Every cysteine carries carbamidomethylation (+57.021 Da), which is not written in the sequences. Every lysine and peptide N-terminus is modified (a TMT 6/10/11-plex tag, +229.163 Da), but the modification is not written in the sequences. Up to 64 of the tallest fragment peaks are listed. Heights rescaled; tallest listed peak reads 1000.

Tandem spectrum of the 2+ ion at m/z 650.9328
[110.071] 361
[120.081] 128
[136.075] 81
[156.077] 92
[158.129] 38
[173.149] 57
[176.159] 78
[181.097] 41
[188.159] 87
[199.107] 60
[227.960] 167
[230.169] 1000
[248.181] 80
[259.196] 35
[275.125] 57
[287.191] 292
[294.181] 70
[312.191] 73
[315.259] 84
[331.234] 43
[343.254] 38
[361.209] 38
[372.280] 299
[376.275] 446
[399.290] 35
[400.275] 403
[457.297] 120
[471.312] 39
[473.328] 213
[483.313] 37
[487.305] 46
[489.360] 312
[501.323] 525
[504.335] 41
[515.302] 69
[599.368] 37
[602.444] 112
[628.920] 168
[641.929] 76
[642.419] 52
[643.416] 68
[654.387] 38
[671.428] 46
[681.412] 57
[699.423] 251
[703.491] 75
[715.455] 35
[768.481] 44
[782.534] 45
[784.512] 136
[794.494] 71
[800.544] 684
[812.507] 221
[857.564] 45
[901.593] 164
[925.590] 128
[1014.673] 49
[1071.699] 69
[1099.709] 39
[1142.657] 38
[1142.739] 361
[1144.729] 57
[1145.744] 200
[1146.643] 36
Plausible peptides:
  GLTPTILK - 99%
Modifications: only the fixed ones
Elemental formula: C55[13C]8H111N11[15N]2O15
Monoisotopic mass: 1299.8532 Da
Matched intensity: 66%
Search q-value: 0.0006
Protein: Citrate transport protein (sea, Q7KSQ0)
Residues: 191-198
Stretches of unproven order: none
Explained peaks: 376.275 [y1] | 489.360 [y2] | 602.444 [y3] | 703.491 [y4] | 800.544 [y5] | 901.593 [y6] | 1014.673 [y7] | 287.191 [b1] | 400.275 [b2] | 501.323 [b3] | 699.423 [b5] | 812.507 [b6] | 925.590 [b7] | 782.534 [y5-H2O] | 483.313 [b3-H2O] | 681.412 [b5-H2O] | 794.494 [b6-H2O] | 259.196 [a1] | 372.280 [a2] | 473.328 [a3] | 671.428 [a5] | 784.512 [a6] | 641.929 [precursor-H2O++] | 642.419 [precursor-NH3++] | 181.097 [int(TP-H2O)] | 199.107 [int(TP)] | 294.181 [int(LTP-H2O)] | 312.191 [int(LTP)] | 230.169 [intact tag]

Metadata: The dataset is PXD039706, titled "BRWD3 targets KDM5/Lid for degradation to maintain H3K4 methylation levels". Taxon: Drosophila melanogaster. Recorded for this sample: material: embryos; time: 18-24 h after egg laying; extract: anti-HA immunoprecipitation; mixed conditions: BRWD3-HA IP and Oregon-R control IP, 3 replicates each. Enzyme: trypsin. Instrument used: Orbitrap Fusion. Fragmentation used: HCD.